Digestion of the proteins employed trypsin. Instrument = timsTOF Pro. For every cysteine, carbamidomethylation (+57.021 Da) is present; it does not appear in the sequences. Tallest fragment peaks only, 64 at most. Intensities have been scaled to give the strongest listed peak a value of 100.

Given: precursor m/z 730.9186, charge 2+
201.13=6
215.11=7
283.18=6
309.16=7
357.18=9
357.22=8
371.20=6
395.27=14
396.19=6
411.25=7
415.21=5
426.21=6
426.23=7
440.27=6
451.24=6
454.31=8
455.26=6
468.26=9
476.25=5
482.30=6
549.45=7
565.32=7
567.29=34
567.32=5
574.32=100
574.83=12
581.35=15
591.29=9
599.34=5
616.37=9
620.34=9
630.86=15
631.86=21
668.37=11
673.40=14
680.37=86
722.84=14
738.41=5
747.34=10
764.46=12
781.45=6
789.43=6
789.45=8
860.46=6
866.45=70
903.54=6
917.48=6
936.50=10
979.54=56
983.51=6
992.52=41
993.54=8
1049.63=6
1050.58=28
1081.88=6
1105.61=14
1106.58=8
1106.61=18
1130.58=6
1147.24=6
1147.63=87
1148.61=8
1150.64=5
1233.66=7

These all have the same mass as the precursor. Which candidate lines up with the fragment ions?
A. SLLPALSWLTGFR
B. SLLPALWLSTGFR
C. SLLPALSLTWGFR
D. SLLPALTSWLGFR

Choice B (SLLPALWLSTGFR). Matched b and y ions by option: 8 for A, 11 for B, 8 for C and 8 for D.

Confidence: high
Marked peaks: 201.13 b2, 454.31 a5, 468.26 internal-PALW, 482.30 b5, 565.32 y10-18^2, 567.29 y5, 574.32 y10^2, 581.35 internal-PALWL, 630.86 y11^2, 668.37 internal-PALWLS, 680.37 y6, 781.45 b7, 866.45 y7, 979.54 y8, 1050.58 y9, 1130.58 y10-17, 1147.63 y10
Likely co-fragmented peptide: DIGAIGFDLWQVK, 2+, precursor 731.39. Ions: 357.18 b4, 673.40 y5, 992.52 y8, 1105.61 y9, 1233.66 y11